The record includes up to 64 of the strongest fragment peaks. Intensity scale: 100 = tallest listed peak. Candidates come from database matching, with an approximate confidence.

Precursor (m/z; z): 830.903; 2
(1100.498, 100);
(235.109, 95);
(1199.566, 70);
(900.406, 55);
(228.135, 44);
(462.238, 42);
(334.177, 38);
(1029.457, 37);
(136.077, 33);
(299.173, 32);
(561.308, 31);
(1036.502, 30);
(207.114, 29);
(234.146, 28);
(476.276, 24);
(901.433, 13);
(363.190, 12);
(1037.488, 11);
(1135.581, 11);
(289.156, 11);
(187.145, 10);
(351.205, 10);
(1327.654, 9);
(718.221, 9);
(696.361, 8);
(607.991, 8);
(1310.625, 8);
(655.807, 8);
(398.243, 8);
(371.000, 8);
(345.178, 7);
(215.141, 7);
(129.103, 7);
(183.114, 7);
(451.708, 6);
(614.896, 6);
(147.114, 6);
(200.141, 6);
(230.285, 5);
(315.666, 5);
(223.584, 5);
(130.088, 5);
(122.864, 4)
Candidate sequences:
- YAVQVAEGM[Oxidation]GYLESK 99%
Backbone bonds with an ion: 10 of 14
Protein: Activated CDC42 kinase 1 (TNK2, Q07912)
Protein positions: 232-246
Taxon: Homo sapiens
Measured neutral mass: 1659.791 Da
Stretches of unproven order: Y1-A2, E7-M9, G10-Y11
Annotated peaks:
(1100.498, 100) "y10+";
(235.109, 95) "b2+";
(1199.566, 70) "y11+";
(900.406, 55) "unassigned";
(228.135, 44) "internal VQ";
(462.238, 42) "b4+";
(334.177, 38) "b3+";
(1029.457, 37) "y9+";
(136.077, 33) "Y immonium";
(299.173, 32) "internal AVQ";
(561.308, 31) "b5+";
(1036.502, 30) "y10-CH4SO+";
(207.114, 29) "a2+";
(234.146, 28) "y2+";
(476.276, 24) "y4+";
(901.433, 13) "unassigned";
(363.190, 12) "y3+";
(1037.488, 11) "unassigned";
(1135.581, 11) "unassigned";
(289.156, 11) "unassigned";
(187.145, 10) "unassigned";
(351.205, 10) "unassigned";
(1327.654, 9) "unassigned";
(718.221, 9) "unassigned";
(696.361, 8) "y6+";
(607.991, 8) "unassigned";
(1310.625, 8) "unassigned";
(655.807, 8) "y12-NH3++";
(398.243, 8) "internal AVQV";
(371.000, 8) "unassigned";
(345.178, 7) "y3-H2O+";
(215.141, 7) "unassigned";
(129.103, 7) "y1-H2O+";
(183.114, 7) "unassigned";
(451.708, 6) "unassigned";
(614.896, 6) "unassigned";
(147.114, 6) "y1+";
(200.141, 6) "internal VQ-CO";
(230.285, 5) "unassigned";
(315.666, 5) "unassigned";
(223.584, 5) "unassigned";
(130.088, 5) "y1-NH3+";
(122.864, 4) "unassigned"

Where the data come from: The specimen is from Homo sapiens. Protease used: trypsin. The method of fragmentation was HCD.